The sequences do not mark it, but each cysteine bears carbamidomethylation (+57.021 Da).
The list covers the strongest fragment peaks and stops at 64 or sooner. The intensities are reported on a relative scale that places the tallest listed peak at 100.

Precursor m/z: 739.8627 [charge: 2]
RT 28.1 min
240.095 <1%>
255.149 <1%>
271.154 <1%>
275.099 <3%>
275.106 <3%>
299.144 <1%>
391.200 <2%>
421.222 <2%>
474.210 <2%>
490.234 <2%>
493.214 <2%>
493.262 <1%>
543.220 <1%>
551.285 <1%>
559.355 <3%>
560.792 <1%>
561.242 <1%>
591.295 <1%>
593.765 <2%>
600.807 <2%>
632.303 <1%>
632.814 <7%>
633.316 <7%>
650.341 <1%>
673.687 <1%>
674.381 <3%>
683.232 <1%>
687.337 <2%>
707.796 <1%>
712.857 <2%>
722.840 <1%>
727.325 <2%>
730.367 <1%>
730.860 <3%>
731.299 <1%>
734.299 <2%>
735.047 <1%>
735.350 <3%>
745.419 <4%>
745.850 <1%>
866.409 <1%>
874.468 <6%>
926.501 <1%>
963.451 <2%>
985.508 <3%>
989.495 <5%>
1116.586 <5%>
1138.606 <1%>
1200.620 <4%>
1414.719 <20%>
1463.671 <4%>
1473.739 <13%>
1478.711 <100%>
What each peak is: 490.234 -> b4, 559.355 -> y5, 632.814 -> y11 2+, 633.316 -> y11 2+ M+1, 674.381 -> y6, 730.860 -> p-H2O 2+, 734.299 -> b6, 745.419 -> y7, 874.468 -> y8, 989.495 -> y9, 1200.620 -> y11-CH4SO, 1478.711 -> p
Interpretation: DVM(ox)KDEADLSALR, 90%
PTMs: oxidation on M3; Chemical formula: C60H103N17O24S; Mass error: +1.7 ppm; Backbone bonds with an ion: 6 of 12; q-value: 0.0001; From protein: NADPH--hemoprotein reductase (CCNA_03159, A0A0H3CBK6); Residues: 125-137; Measured neutral mass: 1477.711 Da; Order taken from the database: D1-V2, M3-K4, L9-R13

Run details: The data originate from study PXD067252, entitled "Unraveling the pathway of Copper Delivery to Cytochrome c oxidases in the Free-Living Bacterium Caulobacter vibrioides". The sample analysed here came from Caulobacter vibrioides NA1000. Sample conditions: strain: NA1000; material: whole cells. The peptides come from proteins digested with trypsin. Spectra from timsTOF Pro.